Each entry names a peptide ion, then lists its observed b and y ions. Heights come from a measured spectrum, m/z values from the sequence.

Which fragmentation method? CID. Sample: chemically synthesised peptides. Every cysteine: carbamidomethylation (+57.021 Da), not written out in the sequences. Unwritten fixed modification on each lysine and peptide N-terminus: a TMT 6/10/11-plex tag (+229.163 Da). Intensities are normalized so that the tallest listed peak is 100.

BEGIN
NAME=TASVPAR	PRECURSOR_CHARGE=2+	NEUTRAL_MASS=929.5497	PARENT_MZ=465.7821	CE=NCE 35
Product m/z | INTENSITY | Ion
175.119 | 48 | y1
246.156 | 2 | y2
300.677 | 2 | y6++
331.218 | 17 | b1
343.209 | 18 | y3
402.255 | 11 | b2
442.277 | 10 | y4
489.287 | 37 | b3
529.309 | 15 | y5
588.355 | 100 | b4
600.346 | 30 | y6
685.408 | 7 | b5
756.445 | 58 | b6
END

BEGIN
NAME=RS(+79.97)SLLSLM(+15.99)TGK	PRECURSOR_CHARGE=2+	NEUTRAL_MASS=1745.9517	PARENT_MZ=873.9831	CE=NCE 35
Product m/z | INTENSITY | Ion
376.276 | 57 | y1
386.271 | 38 | b1
397.736 | 3 | y5++
433.297 | 78 | y2
433.739 | 6 | b5++
477.255 | 3 | b6++
533.797 | 6 | b7++
534.345 | 38 | y3
553.270 | 100 | b2
554.336 | 7 | y8++
640.302 | 5 | b3
657.838 | 5 | b9++
681.380 | 27 | y4
686.349 | 98 | b10++
753.386 | 23 | b4
866.470 | 6 | b5
881.496 | 50 | y6
953.502 | 2 | b6
994.580 | 27 | y7
1066.586 | 14 | b7
1107.665 | 14 | y8
1194.697 | 47 | y9
1213.621 | 19 | b8
1314.669 | 3 | b9
1361.695 | 18 | y10
1371.690 | 8 | b10
END

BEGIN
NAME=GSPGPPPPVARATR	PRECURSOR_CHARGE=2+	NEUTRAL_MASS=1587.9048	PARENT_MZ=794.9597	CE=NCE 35
Product m/z | INTENSITY | Ion
276.167 | 2 | y2
287.192 | 17 | b1
347.204 | 12 | y3
374.224 | 80 | b2
434.262 | 5 | y8++
471.276 | 7 | b3
482.788 | 5 | y9++
503.305 | 7 | y4
528.298 | 59 | b4
531.314 | 20 | y10++
559.825 | 10 | y11++
574.342 | 7 | y5
608.352 | 100 | y12++
621.861 | 24 | b11++
625.351 | 20 | b5
651.867 | 20 | y13++
657.380 | 22 | b12++
673.410 | 15 | y6
707.904 | 76 | b13++
722.403 | 22 | b6
770.463 | 20 | y7
819.456 | 5 | b7
867.516 | 10 | y8
964.569 | 17 | y9
1015.577 | 17 | b9
1061.621 | 32 | y10
1086.615 | 7 | b10
1118.643 | 10 | y11
1215.696 | 46 | y12
1242.716 | 17 | b11
1313.753 | 5 | b12
1414.800 | 49 | b13
END

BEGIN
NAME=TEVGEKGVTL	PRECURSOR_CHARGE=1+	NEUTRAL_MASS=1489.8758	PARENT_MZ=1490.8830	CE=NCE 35
Product m/z | INTENSITY | Ion
460.260 | 4 | b2
559.329 | 6 | b3
616.350 | 4 | b4
745.393 | 16 | b5
746.497 | 23 | y5
875.540 | 5 | y6
932.561 | 24 | y7
1031.630 | 24 | y8
1102.651 | 58 | b6
1159.672 | 60 | b7
1160.672 | 17 | y9
1258.741 | 100 | b8
1359.788 | 41 | b9
END

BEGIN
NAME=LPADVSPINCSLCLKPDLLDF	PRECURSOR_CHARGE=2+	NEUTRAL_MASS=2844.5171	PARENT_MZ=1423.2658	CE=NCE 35
Product m/z | INTENSITY | Ion
511.344 | 3 | b3
626.371 | 40 | b4
719.361 | 6 | y6
725.440 | 13 | b5
812.472 | 17 | b6
909.524 | 2 | b7
912.465 | 2 | y13++
1017.534 | 3 | y15++
1022.608 | 6 | b8
1061.050 | 2 | y16++
1064.089 | 44 | b15++
1076.619 | 14 | y7
1112.615 | 3 | b16++
1136.651 | 8 | b9
1168.097 | 4 | y18++
1170.129 | 41 | b17++
1189.703 | 6 | y8
1203.616 | 2 | y19++
1226.671 | 17 | b18++
1252.142 | 21 | y20++
1283.213 | 25 | b19++
1296.682 | 4 | b10
1340.726 | 100 | b20++
1349.734 | 16 | y9
1383.714 | 8 | b11
1462.818 | 3 | y10
1496.798 | 7 | b12
1549.850 | 6 | y11
1656.829 | 5 | b13
1709.880 | 5 | y12
1769.913 | 9 | b14
1823.923 | 6 | y13
END

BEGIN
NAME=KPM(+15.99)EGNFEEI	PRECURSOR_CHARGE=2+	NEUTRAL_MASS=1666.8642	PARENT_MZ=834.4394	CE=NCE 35
Product m/z | INTENSITY | Ion
566.315 | 10 | b6++
587.428 | 45 | b1
639.849 | 15 | b7++
704.371 | 55 | b8++
768.892 | 100 | b9++
1017.580 | 10 | b5
1081.451 | 20 | y9
END